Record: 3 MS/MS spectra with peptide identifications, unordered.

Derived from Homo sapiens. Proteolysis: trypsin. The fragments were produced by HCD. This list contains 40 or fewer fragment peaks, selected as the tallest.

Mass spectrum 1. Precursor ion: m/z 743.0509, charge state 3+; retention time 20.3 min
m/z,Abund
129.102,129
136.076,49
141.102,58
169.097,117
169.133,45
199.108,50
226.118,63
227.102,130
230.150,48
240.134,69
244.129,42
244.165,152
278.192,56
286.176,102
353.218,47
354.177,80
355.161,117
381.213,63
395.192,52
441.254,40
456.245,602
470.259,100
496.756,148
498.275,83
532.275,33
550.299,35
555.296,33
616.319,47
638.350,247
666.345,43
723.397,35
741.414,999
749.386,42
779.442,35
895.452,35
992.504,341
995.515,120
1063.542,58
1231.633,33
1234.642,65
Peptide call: TKPQQPVSEPAAPEQPAPEPK at M+1 (0.90)
Monoisotopic mass: 2225.1328 Da
Neutral mass: 2226.131 Da (M+1 peak)
Marked peaks:
| m/z | ion |
|---|---|
| 129.10 | y(1)-H2O |
| 230.15 | b(2) |
| 240.13 | int. PAA |
| 244.17 | y(2) |
| 354.18 | int. PQQ |
| 355.16 | int. PEQ |
| 395.19 | int. PAPE |
| 470.26 | y(4) |
| 496.76 | y(9)²⁺ |
| 532.28 | y(10)²⁺ |
| 550.30 | int. PQQPV |
| 616.32 | y(12)²⁺ |
| 638.35 | y(6) |
| 666.35 | b(13)²⁺ |
| 749.39 | y(7)-NH3 |
| 779.44 | b(7) |
| 895.45 | y(8) |
| 992.50 | y(9) |
| 995.52 | b(9) |
| 1063.54 | y(10) |
| 1231.63 | y(12) |
| 1234.64 | b(12) |

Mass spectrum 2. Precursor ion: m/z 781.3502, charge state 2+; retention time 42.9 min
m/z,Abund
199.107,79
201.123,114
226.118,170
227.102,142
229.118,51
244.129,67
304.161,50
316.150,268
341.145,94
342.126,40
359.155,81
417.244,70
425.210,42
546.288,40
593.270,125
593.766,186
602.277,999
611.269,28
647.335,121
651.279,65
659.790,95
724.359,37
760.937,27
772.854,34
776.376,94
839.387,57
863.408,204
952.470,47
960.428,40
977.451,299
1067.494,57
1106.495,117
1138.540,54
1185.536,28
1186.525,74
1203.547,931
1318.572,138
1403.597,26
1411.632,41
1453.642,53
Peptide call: (+43.01)-SLDPENSETELER (0.99)
Monoisotopic mass: 1560.6904 Da
Error: -2.9 ppm
Neutral mass: 1560.686 Da
Marked peaks:
| m/z | ion |
|---|---|
| 199.11 | int. PE-CO |
| 201.12 | int. LD-CO |
| 226.12 | b(2)-H2O |
| 227.10 | int. PE |
| 229.12 | int. LD |
| 244.13 | b(2) |
| 304.16 | y(2) |
| 341.15 | b(3)-H2O |
| 342.13 | int. DPE |
| 359.16 | b(3) |
| 417.24 | y(3) |
| 546.29 | y(4) |
| 593.27 | y(10)-H2O²⁺ |
| 593.77 | y(10)-NH3²⁺ |
| 602.28 | y(10)²⁺ |
| 647.34 | y(5) |
| 651.28 | y(11)-NH3²⁺ |
| 659.79 | y(11)²⁺ |
| 776.38 | y(6) |
| 863.41 | y(7) |
| 960.43 | y(8)-NH3 |
| 977.45 | y(8) |
| 1106.50 | y(9) |
| 1185.54 | y(10)-H2O |
| 1186.53 | y(10)-NH3 |
| 1203.55 | y(10) |
| 1318.57 | y(11) |

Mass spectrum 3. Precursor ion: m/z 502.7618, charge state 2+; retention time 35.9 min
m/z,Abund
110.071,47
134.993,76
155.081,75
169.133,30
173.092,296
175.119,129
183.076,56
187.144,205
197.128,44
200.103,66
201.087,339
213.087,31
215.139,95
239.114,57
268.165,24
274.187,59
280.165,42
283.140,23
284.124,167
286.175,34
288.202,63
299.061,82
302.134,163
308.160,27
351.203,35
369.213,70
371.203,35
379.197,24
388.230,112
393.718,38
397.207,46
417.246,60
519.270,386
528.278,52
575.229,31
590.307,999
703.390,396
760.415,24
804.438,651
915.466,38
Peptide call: AQ(+0.98)TLAMNVR (0.99)
Monoisotopic mass: 1003.5121 Da
Error: -3.0 ppm
Neutral mass: 1003.509 Da
Marked peaks:
| m/z | ion |
|---|---|
| 173.09 | a(2) |
| 175.12 | y(1) |
| 183.08 | b(2)-H2O |
| 187.14 | int. TL-CO |
| 197.13 | int. TL-H2O |
| 201.09 | b(2) |
| 215.14 | int. TL |
| 268.17 | int. TLA-H2O |
| 274.19 | y(2) |
| 284.12 | b(3)-H2O |
| 286.18 | int. TLA |
| 302.13 | b(3) |
| 371.20 | y(3)-NH3 |
| 388.23 | y(3) |
| 393.72 | y(7)-H2O²⁺ |
| 397.21 | b(4)-H2O |
| 519.27 | y(4) |
| 590.31 | y(5) |
| 703.39 | y(6) |
| 804.44 | y(7) |
| 915.47 | y(8)-H2O |